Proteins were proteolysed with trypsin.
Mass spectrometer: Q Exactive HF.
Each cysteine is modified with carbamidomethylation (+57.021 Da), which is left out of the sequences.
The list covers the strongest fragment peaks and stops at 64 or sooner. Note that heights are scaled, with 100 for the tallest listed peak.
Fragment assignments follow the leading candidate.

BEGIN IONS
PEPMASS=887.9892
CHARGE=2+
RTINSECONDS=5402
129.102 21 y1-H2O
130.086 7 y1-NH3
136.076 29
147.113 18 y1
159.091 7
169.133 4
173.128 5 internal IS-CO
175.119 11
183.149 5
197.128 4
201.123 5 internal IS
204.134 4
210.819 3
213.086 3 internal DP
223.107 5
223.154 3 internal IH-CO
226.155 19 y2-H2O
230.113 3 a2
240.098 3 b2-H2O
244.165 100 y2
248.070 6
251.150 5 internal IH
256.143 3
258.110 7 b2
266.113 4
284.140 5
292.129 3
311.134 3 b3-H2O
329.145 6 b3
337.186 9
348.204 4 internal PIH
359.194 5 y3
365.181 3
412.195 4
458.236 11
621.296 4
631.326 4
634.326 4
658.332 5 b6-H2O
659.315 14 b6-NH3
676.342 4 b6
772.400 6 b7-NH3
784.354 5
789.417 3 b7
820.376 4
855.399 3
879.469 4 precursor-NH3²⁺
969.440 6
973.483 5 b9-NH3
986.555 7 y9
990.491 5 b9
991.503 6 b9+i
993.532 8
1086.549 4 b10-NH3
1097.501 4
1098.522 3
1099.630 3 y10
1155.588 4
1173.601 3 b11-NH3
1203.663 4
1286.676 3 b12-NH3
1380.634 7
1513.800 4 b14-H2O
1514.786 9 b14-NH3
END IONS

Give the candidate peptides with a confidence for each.
QEAPIHISNLSLIDPK (confidence 99%)

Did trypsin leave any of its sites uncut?
None present.